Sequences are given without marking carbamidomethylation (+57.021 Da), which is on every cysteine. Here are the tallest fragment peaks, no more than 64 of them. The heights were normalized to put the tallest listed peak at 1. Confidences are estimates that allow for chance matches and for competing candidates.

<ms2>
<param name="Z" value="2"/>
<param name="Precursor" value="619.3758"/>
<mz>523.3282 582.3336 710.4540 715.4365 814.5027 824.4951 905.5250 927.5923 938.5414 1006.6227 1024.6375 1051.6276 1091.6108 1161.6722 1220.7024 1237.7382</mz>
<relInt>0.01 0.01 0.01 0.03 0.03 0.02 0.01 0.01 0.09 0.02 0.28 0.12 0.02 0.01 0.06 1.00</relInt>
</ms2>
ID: GGVPLVK[+86.0368]EKPK
Assignment confidence: 20%
Close rivals: GGVPLVKEK[+86.0368]PK (15%)
The peaks do not settle the modification site.
Neutral mass: 1236.737 Da
Assigned peaks for the leading candidate:
b6	523.3282
y5	715.4365
y6	814.5027
y7	927.5923
y8-H2O	1006.6227
y8	1024.6375

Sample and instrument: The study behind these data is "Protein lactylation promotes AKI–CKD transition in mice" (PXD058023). The sample comes from Mus musculus. Recorded for this sample: material: kidney. The peptides come from proteins digested with trypsin. Acquisition instrument: timsTOF Pro. Fragment m/z values are singly charged equivalents where a charge could be assigned, and as recorded otherwise.